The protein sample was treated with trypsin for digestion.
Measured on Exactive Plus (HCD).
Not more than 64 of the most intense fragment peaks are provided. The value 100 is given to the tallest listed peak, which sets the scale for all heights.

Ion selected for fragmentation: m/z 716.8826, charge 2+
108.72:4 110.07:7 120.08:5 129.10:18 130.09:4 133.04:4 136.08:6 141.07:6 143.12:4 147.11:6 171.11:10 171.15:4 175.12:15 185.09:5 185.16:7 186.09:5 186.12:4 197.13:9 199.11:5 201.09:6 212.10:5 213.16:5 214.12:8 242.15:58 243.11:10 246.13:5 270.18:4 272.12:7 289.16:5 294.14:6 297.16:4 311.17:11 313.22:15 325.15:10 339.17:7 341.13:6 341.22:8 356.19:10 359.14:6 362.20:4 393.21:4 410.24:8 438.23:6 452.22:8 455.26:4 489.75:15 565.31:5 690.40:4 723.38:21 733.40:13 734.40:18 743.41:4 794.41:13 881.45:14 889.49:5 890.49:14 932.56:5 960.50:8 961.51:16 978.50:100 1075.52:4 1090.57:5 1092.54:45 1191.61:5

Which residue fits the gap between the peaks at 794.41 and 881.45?
Here the gap is 87.04, a match for serine (S) with its residue mass of 87.03.

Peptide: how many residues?
Residue count: 14.

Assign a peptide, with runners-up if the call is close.
* AGLVNPSAGTLYNR 99%

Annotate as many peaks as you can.
175.12: y1; 289.16: y2; 452.22: y3; 565.31: y4; 723.38: y6; 794.41: y7; 881.45: y8; 978.50: y9; 489.75: y9^2; 1092.54: y10; 1191.61: y11; 242.15: b3; 341.22: b4; 455.26: b5; 1075.52: y10-17; 438.23: b5-17; 313.22: a4; 143.12: GL-28 internal; 171.11: GL internal; 185.09: PS internal; 185.16: LV-28 internal; 186.12: VN-28 internal; 212.10: NP internal; 213.16: LV internal; 214.12: VN internal; 270.18: GLV internal; 311.17: VNP internal; 136.08: Imm-Y